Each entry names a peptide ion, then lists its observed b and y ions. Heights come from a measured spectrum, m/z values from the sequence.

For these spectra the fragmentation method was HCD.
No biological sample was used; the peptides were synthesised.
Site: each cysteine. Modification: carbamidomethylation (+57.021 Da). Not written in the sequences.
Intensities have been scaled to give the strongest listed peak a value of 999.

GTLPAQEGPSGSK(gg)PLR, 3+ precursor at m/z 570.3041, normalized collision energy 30
719.376,999 y13^2
385.256,230 y3
1012.553,190 y9
955.532,140 y8
670.849,100 y12^2
1141.596,100 y10
635.331,90 y11^2
771.447,80 y6
775.918,80 y14^2
159.076,60 b2
175.119,60 y1
478.270,60 y8^2
506.780,60 y9^2
571.302,50 y10^2
711.355,50 b14^2
858.479,50 y7
714.426,40 y5
627.394,30 y4
193.132,20 y3^2
272.160,20 b3
314.200,20 y4^2
357.716,20 y5^2
1340.692,20 y12

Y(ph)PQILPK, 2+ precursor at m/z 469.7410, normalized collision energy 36
244.166,999 y2
348.226,320 y6^2
341.090,280 b2
357.250,240 y3
147.113,230 y1
469.148,160 b3
598.392,120 y5
470.334,90 y4
695.445,90 y6
582.232,60 b4
695.316,10 b5

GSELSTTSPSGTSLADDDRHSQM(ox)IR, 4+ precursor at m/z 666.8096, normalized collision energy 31
951.442,999 y17^2
634.630,749 y17^3
902.916,400 y16^2
274.103,340 b3
680.307,330 y11^2
859.400,320 y15^2
780.365,290 y13^2
994.958,290 y18^2
663.641,210 y18^3
736.849,180 y12^2
529.762,150 y8^2
644.789,140 y10^2
860.400,130 b9
1045.482,130 y19^2
587.275,120 y9^2
145.061,110 b2
830.889,110 y14^2
387.187,100 b4
472.248,100 y7^2
474.219,60 b5
175.119,40 y1
453.874,30 y11^3
787.388,30 y6
288.203,20 y2
315.168,20 y7^3
520.579,20 y13^3
554.262,20 y14^3
573.269,20 y15^3
672.303,20 b20^3
1105.501,20 b12
1139.522,20 y21^2

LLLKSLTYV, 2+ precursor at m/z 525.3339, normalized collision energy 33
118.086,999 y1
281.150,969 y2
227.175,929 b2
823.492,659 y7
769.518,569 b7
412.250,350 y7^2
710.408,270 y6
555.386,190 b5
340.259,150 b3
668.471,150 b6
932.582,130 b8
936.576,110 y8
468.354,90 b4
382.197,70 y3
582.313,40 y5
495.281,20 y4

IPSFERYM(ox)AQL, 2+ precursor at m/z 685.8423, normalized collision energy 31
629.300,999 y10^2
1160.541,769 y9
1257.593,370 y10
1073.508,310 y8
211.144,250 b2
620.295,230 b10^2
926.440,180 y7
260.160,160 y2
1111.524,120 b9
1040.487,110 b8
132.102,90 y1
298.176,90 b3
797.397,90 y6
556.266,70 b9^2
574.287,60 b5
331.198,50 y3
520.747,50 b8^2
730.388,50 b6
1239.583,40 b10

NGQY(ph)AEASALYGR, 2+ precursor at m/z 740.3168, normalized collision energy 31
937.474,999 y9
737.394,929 y7
1180.503,799 y10
666.357,719 y6
866.437,709 y8
395.204,500 y3
232.140,350 y2
579.325,350 y5
508.288,340 y4
300.130,250 b3
543.160,170 b4
172.072,140 b2
175.119,120 y1
654.785,90 y11^2
614.197,60 b5
683.295,30 y12^2
743.240,30 b6